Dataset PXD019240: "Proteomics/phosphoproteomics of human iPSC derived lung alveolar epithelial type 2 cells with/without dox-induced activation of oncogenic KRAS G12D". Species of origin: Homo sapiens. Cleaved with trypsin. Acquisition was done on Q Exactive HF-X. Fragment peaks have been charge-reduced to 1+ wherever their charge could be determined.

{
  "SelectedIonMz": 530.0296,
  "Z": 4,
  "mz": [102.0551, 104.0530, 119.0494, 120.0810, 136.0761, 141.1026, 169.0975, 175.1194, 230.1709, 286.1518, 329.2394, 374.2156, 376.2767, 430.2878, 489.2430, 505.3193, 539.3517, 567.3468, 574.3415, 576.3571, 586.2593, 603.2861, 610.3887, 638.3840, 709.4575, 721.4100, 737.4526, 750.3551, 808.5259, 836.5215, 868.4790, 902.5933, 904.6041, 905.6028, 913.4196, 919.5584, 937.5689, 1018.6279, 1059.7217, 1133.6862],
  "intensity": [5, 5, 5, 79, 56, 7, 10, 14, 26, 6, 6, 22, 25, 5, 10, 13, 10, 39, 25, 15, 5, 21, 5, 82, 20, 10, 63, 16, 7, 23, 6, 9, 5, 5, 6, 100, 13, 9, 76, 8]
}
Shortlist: {"K[+229.1629]TDFFIGGEEGMAEK[+229.1629]": "85%"}
Chemical formula: C89[13C]8H151N19[15N]2O29S
Error: -1.1 ppm
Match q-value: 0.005
From protein: Nuclear migration protein nudC (NUDC, Q9Y266)
Residues: 39-53
Matched peaks:
- imm. E, 102.0551
- imm. M, 104.0530
- imm. F, 120.0810
- cleaved tag, 230.1709
- y1, 376.2767
- y2, 505.3193
- b3, 574.3415
- y3, 576.3571
- b4, 721.4100
- b5, 868.4790